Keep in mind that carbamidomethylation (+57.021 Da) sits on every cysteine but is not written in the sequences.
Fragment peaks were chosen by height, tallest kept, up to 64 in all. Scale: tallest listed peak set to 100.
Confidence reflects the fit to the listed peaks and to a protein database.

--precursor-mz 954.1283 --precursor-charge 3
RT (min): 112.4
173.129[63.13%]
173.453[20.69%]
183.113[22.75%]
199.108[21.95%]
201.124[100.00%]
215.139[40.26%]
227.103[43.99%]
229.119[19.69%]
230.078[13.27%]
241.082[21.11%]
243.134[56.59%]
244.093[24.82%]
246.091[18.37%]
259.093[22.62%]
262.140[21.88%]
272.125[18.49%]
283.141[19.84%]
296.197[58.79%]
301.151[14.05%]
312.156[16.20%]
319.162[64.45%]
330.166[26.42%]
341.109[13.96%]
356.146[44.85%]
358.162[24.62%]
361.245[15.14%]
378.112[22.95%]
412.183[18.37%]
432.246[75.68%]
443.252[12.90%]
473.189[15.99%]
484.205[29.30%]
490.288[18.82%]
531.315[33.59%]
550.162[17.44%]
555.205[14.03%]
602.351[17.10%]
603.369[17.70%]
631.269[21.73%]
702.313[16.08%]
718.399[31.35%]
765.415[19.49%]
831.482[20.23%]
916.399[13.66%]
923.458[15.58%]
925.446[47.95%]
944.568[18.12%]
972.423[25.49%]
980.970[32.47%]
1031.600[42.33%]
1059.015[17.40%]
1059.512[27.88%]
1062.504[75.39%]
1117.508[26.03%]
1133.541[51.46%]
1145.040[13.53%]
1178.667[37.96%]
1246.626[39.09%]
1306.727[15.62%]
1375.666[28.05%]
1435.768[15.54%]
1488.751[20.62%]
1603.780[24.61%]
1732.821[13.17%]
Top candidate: LSLEEGDGVDLEDLELAHCYAVLGDK
Probability: 50%
Lower-ranked matches: LSLEEGDGVDLEDIELAHCYAVLGDK (confidence 50%)
Leucine and isoleucine cannot be told apart here.
Measured neutral mass: 2859.363 Da
Interpreted peaks (top candidate):
* 173.129 = a2
* 183.113 = b2-H2O
* 201.124 = b2
* 215.139 = int LE-CO
* 229.119 = int DL
* 230.078 = int GDG
* 241.082 = int EE-H2O
* 243.134 = int LE
* 259.093 = int EE
* 262.140 = y2
* 272.125 = int DGV
* 296.197 = b3-H2O
* 301.151 = y3-H2O
* 312.156 = int SLE-H2O
* 319.162 = y3
* 330.166 = int SLE
* 358.162 = int DLE
* 432.246 = y4
* 443.252 = b4
* 473.189 = int DLED
* 531.315 = y5
* 602.351 = y6
* 765.415 = y7
* 923.458 = y16 2+
* 925.446 = y8
* 980.970 = y17 2+
* 1059.015 = y19 2+
* 1059.512 = y19 2+ 13C
* 1062.504 = y9
* 1133.541 = y10
* 1145.040 = y21 2+
* 1246.626 = y11
* 1375.666 = y12
* 1488.751 = y13
* 1603.780 = y14
* 1732.821 = y15
Probable co-eluting peptide: MNPEEQFSLIDIETIK/2 at m/z 953.98, with b2 246.091, y3 361.245, y4 490.288, y5 603.369, y6 718.399, y7 831.482, y8 944.568, y9 1031.600, y10 1178.667, y11 1306.727, y12 1435.768

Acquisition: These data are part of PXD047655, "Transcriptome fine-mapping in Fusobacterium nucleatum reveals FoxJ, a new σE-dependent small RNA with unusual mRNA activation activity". Species of origin: Fusobacterium nucleatum subsp. nucleatum ATCC 23726. Sample details: strain: ATCC 23726; material: cells; genome: NZ_CP028109.1. The peptides come from proteins digested with trypsin. Acquisition details: instrument Orbitrap Fusion, fragmentation HCD.